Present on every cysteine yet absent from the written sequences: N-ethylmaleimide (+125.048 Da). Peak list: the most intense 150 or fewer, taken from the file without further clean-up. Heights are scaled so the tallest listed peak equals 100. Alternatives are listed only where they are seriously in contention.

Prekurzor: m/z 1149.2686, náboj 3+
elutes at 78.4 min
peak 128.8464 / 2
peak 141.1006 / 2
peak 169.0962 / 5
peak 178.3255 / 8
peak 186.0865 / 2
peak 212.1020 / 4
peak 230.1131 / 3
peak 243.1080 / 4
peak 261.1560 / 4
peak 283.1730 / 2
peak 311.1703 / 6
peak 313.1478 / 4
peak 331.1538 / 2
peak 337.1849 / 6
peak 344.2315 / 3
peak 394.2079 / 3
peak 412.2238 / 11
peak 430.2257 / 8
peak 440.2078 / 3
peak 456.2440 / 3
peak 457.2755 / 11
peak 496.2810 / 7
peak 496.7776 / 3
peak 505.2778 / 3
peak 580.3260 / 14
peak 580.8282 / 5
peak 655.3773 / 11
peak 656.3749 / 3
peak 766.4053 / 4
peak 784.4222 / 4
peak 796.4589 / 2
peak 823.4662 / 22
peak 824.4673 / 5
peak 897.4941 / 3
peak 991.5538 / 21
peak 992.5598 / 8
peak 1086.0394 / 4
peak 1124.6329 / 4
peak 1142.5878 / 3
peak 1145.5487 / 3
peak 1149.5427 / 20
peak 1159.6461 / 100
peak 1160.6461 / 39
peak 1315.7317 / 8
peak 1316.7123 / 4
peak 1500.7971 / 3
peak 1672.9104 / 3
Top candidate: GATVTPSAVLNLTEQQYATGQGVPAPAPAPTPVNK
P(correct): 90%
Not ruled out: none found
PTMs: none
Molecular formula: C152H245N41O50
Monoisotopic mass: 3444.7889 Da
Precursor error: -1.4 ppm
Matched intensity: 83%
Backbone bonds with an ion: 14 of 34
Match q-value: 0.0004
Matched peaks: 261.1560 (y2), 457.2755 (y4), 655.3773 (y6), 823.4662 (y8), 991.5538 (y10), 496.2810 (y10++), 1159.6461 (y12), 580.3260 (y12++), 1315.7317 (y14), 1500.7971 (y16), 1672.9104 (y18), 230.1131 (b3), 430.2257 (b5), 784.4222 (b9), 897.4941 (b10), 1124.6329 (b12), 212.1020 (b3-H2O), 311.1703 (b4-H2O), 412.2238 (b5-H2O), 766.4053 (b9-H2O), 141.1006 (internal PA-CO), 169.0962 (internal PA), 186.0865 (internal GQ), 243.1080 (internal GQG), 337.1849 (internal PAPA), 505.2778 (internal PAPAPA), 580.8282 (y12++ 13C), 656.3749 (y6 13C), 824.4673 (y8 13C), 992.5598 (y10 13C), 1160.6461 (y12 13C)

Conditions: The study's record names Yarrowia lipolytica and Rhodotorula toruloides. Protease used: trypsin. Fragmentation mode: HCD.